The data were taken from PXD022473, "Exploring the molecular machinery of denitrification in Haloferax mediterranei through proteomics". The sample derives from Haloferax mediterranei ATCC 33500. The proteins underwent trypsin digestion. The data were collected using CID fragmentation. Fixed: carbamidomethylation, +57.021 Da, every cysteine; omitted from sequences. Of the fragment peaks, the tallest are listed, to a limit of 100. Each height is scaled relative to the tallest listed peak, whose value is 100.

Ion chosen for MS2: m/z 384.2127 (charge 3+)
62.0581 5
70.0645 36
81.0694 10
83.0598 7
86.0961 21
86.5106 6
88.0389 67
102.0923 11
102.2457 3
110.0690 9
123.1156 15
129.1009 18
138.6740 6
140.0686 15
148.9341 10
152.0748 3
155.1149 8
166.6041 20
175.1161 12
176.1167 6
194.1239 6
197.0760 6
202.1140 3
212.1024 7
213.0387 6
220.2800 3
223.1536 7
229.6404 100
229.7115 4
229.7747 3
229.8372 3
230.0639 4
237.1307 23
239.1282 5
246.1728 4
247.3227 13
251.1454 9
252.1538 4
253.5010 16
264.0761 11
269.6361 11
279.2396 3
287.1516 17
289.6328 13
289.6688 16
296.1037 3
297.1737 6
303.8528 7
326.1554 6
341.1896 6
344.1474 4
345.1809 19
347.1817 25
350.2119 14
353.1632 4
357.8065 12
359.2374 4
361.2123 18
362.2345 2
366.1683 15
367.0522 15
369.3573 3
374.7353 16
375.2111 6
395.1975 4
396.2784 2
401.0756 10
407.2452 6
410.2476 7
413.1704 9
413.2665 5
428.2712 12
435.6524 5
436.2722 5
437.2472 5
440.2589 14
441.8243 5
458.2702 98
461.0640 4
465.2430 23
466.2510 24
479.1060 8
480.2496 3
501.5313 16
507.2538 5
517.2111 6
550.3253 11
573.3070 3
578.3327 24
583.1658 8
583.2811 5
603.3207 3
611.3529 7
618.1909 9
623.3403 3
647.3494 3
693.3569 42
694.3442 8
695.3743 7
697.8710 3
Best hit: VHLN(+0.98)LDPSVR
Chance of being right: 95%
Close rivals: n/a
Modifications: deamidation on N4; Molecular formula: C50H83N15O16; Taxon: Haloferax mediterranei; Order not shown by the fragments: V1-H2, S8-V9
Annotation: 70.0645 [immonium P], 86.0961 [immonium L/I], 88.0389 [immonium D], 110.0690 [immonium H], 175.1161 [y1], 229.6404 [y4^2], 237.1307 [b2], 287.1516 [y5^2], 289.6688 [b5^2], 347.1817 [b6^2], 350.2119 [b3], 361.2123 [y3], 437.2472 [a4], 440.2589 [y4-18], 458.2702 [y4], 465.2430 [b4], 480.2496 [b9-17^2], 573.3070 [y5], 578.3327 [b5], 693.3569 [b6]